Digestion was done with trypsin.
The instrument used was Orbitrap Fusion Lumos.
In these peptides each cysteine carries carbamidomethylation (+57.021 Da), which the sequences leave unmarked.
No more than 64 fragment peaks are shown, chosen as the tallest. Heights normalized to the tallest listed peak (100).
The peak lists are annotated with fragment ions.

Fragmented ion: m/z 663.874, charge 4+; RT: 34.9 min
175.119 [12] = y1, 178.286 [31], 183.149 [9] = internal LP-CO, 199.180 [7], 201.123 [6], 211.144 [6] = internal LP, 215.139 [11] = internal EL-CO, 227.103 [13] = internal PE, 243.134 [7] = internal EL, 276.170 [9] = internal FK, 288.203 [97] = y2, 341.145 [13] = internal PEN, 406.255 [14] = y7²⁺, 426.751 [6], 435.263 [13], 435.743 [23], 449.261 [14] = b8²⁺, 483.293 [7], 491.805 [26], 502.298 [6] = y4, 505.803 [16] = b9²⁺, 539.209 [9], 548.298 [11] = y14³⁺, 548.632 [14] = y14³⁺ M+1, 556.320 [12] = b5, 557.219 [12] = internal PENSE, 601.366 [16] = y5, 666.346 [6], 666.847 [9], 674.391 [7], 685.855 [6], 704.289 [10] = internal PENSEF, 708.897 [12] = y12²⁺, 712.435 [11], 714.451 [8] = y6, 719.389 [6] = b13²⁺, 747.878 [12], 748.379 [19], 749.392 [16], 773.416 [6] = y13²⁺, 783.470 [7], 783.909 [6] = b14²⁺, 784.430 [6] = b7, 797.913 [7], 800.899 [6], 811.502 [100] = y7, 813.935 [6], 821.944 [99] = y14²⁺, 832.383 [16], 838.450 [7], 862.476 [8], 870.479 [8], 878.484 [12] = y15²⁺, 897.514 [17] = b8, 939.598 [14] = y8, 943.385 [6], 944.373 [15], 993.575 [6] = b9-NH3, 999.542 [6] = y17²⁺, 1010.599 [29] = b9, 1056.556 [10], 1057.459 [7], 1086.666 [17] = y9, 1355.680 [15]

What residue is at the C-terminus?
The residue is arginine (R).

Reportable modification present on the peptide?
No, none to report.

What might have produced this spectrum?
{"KQGNKVELLPENSEFKPIVVDLR": "99%"}

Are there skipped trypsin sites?
2, C-terminal to K1 and K5.

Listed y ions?
y1, y2, y4, y5, y6, y7, y8, y9, y12, y13, y14, y15 and y17.

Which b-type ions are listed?
b5, b7, b8, b9, b13 and b14.